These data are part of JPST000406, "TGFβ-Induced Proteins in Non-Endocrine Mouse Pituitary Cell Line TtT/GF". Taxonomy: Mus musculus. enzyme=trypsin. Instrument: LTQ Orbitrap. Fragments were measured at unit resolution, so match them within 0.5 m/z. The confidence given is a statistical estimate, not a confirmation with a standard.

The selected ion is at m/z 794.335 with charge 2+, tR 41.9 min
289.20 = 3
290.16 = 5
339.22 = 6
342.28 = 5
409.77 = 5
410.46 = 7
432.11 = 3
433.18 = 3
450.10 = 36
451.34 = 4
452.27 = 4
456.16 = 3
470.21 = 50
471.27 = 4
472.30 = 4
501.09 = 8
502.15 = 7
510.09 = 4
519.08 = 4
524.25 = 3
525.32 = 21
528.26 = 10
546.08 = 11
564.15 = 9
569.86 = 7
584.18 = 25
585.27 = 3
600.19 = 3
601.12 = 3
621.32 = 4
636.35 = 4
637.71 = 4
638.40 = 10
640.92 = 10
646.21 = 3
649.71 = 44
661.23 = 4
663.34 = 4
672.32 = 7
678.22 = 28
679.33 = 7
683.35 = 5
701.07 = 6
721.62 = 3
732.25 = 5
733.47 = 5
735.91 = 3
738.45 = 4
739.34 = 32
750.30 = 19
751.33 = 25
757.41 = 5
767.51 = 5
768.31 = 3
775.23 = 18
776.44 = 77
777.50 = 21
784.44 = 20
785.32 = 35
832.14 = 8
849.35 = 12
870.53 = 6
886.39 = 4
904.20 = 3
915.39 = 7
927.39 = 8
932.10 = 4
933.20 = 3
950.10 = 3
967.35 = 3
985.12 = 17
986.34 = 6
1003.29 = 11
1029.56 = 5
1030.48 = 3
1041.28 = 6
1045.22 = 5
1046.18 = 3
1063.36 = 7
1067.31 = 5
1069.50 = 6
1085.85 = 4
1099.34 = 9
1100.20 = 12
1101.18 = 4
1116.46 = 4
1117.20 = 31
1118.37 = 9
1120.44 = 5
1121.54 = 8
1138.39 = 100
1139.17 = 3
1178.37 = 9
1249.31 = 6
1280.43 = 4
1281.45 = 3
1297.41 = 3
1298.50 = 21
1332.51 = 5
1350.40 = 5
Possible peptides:
#1 C[Carbamidomethyl]EC[Carbamidomethyl]PNGMTLDATGR[Label:13C(6)] (confidence 99%)
Theoretical neutral mass: 1586.6583 Da
Share of listed intensity explained: 39%
Stretches of unproven order: C1-E2, P4-N5, G13-R14
Peak assignments:
m/z 290.16: b2
m/z 339.22: y3
m/z 432.11: b3-H2O
m/z 450.10: b3
m/z 519.08: a4
m/z 525.32: y5
m/z 621.32: y6-NH3
m/z 638.40: y6
m/z 640.92: y12-H2O++
m/z 649.71: y12++
m/z 661.23: b5
m/z 701.07: b6-NH3
m/z 739.34: y7
m/z 785.32: parent-H2O++
m/z 832.14: b7-NH3
m/z 849.35: b7
m/z 870.53: y8
m/z 927.39: y9
m/z 1063.36: b9
m/z 1121.54: y11-NH3
m/z 1138.39: y11
m/z 1178.37: b10
m/z 1249.31: b11
m/z 1298.50: y12
m/z 1332.51: b12-H2O
m/z 1350.40: b12